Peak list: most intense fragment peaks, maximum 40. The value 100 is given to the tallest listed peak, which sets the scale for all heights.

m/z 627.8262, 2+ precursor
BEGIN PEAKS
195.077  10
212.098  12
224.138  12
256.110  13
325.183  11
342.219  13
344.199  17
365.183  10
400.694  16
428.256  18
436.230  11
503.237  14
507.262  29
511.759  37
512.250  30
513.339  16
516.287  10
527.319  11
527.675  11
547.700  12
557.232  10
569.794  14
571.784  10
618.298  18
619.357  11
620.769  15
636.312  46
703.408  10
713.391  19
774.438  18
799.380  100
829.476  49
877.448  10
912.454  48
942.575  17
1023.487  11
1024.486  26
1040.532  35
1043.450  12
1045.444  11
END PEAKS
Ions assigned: 436.230: y(3) +FNR, 507.262: y(4) +A, 636.312: y(5) +E, 799.380: y(6) +Y, 912.454: y(7) +L, 1040.532: y(8) +Q, 619.357: b(5), 618.298: y(5)-18, 1023.487: y(8)-17, 511.759: y(8)-18(2+), 512.250: y(8)-17(2+), 325.183: b(3)-18
Proposed peptide: ITQLYEAFNR 0.99
Modified residues: none | Molecular formula: C57H87N15O17 | Precursor error: -2.1 ppm | Intensity explained: 48% | Cleavages seen: 6 of 9 | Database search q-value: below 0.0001 | Source protein: NTF2 superfamily protein (CCNA_01267, A0A0H3C7J4) | Location: 10-19 | Measured neutral mass: 1253.638 Da | Order not shown by the fragments: I1-T2, F8-R10

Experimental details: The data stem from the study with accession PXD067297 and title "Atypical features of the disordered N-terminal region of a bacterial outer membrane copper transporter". The origin of the sample is Caulobacter vibrioides NA1000. The sample: strain: NA1000; medium: PYE. The proteins had been digested by trypsin. Spectrometer: timsTOF Pro.